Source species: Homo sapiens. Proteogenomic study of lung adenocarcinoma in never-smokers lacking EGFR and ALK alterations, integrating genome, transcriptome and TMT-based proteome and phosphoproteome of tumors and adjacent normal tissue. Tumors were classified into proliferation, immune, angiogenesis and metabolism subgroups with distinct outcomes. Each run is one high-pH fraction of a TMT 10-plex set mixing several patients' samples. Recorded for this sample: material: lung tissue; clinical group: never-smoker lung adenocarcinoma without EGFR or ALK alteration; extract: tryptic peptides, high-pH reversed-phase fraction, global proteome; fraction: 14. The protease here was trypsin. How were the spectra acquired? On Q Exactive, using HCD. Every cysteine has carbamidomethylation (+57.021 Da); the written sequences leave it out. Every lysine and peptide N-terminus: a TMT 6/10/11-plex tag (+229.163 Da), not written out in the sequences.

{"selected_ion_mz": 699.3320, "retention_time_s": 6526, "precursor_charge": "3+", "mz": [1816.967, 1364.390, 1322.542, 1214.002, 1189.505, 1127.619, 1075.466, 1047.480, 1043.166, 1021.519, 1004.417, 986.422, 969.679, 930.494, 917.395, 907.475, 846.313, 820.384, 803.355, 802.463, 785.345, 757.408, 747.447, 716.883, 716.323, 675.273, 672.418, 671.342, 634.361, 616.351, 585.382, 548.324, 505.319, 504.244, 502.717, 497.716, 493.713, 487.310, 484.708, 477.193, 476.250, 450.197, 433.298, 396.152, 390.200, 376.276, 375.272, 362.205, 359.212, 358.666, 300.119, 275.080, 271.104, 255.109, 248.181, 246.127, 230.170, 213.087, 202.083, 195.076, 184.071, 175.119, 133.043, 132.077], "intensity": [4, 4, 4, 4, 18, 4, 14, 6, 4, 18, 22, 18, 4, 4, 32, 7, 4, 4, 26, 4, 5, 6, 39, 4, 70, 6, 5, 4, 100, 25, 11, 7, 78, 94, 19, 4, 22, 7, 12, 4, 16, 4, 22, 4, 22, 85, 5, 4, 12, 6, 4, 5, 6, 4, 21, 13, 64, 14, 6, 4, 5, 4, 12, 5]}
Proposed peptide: CNPDSNSANCLEEK
Confidence: secure, 99%
Formula: C78[13C]8H140N22[15N]2O32S2 | Precursor error: +1.2 ppm | Cleavages seen: 11 of 13 | Stretches of unproven order: P3-D4, S7-A8
Annotation: y1 = 376.276 | y2 = 505.319 | y3 = 634.361 | y4 = 747.447 | y5 = 907.475 | y6 = 1021.519 | b1 = 390.200 | b2 = 504.244 | b4 = 716.323 | b5 = 803.355 | b6 = 917.395 | b8 = 1075.466 | b9 = 1189.505 | y2-H2O = 487.310 | y3-H2O = 616.351 | b5-H2O = 785.345 | b7-H2O = 986.422 | a1 = 362.205 | a2 = 476.250 | int SN-H2O = 184.071 | int SN = 202.083 | int PD = 213.087 | int NC = 275.080 | int PDS = 300.119 | Imm-C(cam) = 133.043 | intact tag = 230.170